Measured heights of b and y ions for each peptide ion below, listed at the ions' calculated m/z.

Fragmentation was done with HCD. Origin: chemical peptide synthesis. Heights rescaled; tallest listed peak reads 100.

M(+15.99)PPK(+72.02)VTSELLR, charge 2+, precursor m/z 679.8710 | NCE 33
	175.119 (19) [y1]
	245.095 (12) [b2]
	288.203 (3) [y2]
	342.148 (3) [b3]
	401.287 (6) [y3]
	509.301 (2) [y8++]
	530.330 (2) [y4]
	542.264 (3) [b4]
	557.827 (52) [y9++]
	606.353 (51) [y10++]
	617.362 (9) [y5]
	641.333 (2) [b5]
	718.409 (41) [y6]
	817.478 (47) [y7]
	1017.594 (28) [y8]
	1114.647 (100) [y9]
	1211.699 (15) [y10]

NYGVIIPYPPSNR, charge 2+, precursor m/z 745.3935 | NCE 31
	175.119 (17) [y1]
	278.114 (44) [b2]
	335.135 (40) [b3]
	415.711 (1) [y7++]
	434.203 (35) [b4]
	473.247 (2) [y4]
	547.287 (13) [b5]
	570.299 (18) [y5]
	660.372 (1) [b6]
	733.363 (5) [y6]
	757.424 (1) [b7]
	830.416 (100) [y7]
	920.488 (1) [b8]
	943.500 (30) [y8]
	1017.540 (3) [b9]
	1056.584 (30) [y9]
	1114.593 (1) [b10]
	1155.652 (4) [y10]
	1212.674 (13) [y11]

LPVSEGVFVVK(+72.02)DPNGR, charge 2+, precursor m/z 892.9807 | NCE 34
	175.119 (10) [y1]
	211.144 (27) [b2]
	232.140 (2) [y2]
	310.213 (8) [b3]
	346.183 (1) [y3]
	397.245 (5) [b4]
	443.236 (100) [y4]
	526.287 (3) [b5]
	558.263 (9) [y5]
	583.309 (5) [b6]
	682.377 (5) [b7]
	758.379 (16) [y6]
	829.445 (3) [b8]
	836.439 (3) [y15++]
	857.448 (28) [y7]
	928.514 (2) [b9]
	956.516 (21) [y8]
	1103.584 (50) [y9]
	1202.653 (10) [y10]
	1259.674 (34) [y11]
	1342.725 (1) [b12]
	1388.717 (14) [y12]
	1475.749 (39) [y13]
	1574.817 (14) [y14]
	1671.870 (2) [y15]

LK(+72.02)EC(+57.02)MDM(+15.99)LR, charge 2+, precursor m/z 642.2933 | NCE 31
	175.119 (48) [y1]
	288.203 (9) [y2]
	314.207 (100) [b2]
	341.157 (2) [y5++]
	435.238 (13) [y3]
	443.250 (26) [b3]
	498.695 (1) [b7++]
	550.265 (21) [y4]
	681.306 (24) [y5]
	849.348 (1) [b6]

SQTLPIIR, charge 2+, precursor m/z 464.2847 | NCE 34
	175.119 (34) [y1]
	216.098 (38) [b2]
	249.674 (9) [y4++]
	288.203 (7) [y2]
	317.146 (13) [b3]
	401.287 (4) [y3]
	498.340 (100) [y4]
	611.424 (27) [y5]
	712.472 (100) [y6]

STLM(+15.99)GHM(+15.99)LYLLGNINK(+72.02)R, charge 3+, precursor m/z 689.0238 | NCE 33
	175.119 (22) [y1]
	189.087 (5) [b2]
	302.171 (2) [b3]
	375.235 (5) [y2]
	395.665 (4) [b7++]
	443.759 (2) [y7++]
	452.207 (5) [b8++]
	489.278 (27) [y3]
	533.738 (5) [b9++]
	590.280 (2) [b10++]
	602.362 (11) [y4]
	716.405 (20) [y5]
	732.355 (3) [b13++]
	773.426 (100) [y6]
	790.322 (6) [b7]
	886.510 (42) [y7]
	903.406 (17) [b8]
	999.595 (17) [y8]
	1066.470 (21) [b9]
	1162.658 (3) [y9]
	1179.554 (14) [b10]

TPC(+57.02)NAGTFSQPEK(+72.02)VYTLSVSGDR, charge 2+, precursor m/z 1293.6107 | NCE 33
	175.119 (42) [y1]
	199.108 (11) [b2]
	347.167 (15) [y3]
	434.199 (45) [y4]
	533.268 (15) [y5]
	601.240 (24) [b6]
	620.300 (45) [y6]
	733.384 (23) [y7]
	834.432 (33) [y8]
	997.495 (61) [y9]
	1096.563 (16) [y10]
	1296.679 (24) [y11]
	1522.775 (100) [y13]
	1650.833 (9) [y14]
	1737.865 (20) [y15]

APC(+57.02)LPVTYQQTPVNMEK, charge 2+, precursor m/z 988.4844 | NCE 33
	147.113 (35) [y1]
	169.097 (8) [b2]
	276.155 (35) [y2]
	329.128 (51) [b3]
	407.196 (10) [y3]
	442.212 (17) [b4]
	521.239 (11) [y4]
	539.265 (5) [b5]
	717.360 (47) [y6]
	818.408 (34) [y7]
	824.424 (71) [y14++]
	1259.609 (100) [b11]
	1338.636 (10) [y11]
	1534.757 (26) [y13]

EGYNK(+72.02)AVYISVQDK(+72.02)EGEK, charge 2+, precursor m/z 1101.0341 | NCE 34
	147.113 (12) [y1]
	187.071 (12) [b2]
	333.177 (29) [y3]
	350.135 (8) [b3]
	462.219 (25) [y4]
	464.178 (14) [b4]
	662.336 (60) [y5]
	664.294 (13) [b5]
	777.362 (52) [y6]
	905.421 (41) [y7]
	1004.490 (31) [y8]
	1091.521 (100) [y9]
	1204.606 (58) [y10]
	1367.669 (99) [y11]
	1466.737 (39) [y12]
	1537.774 (28) [y13]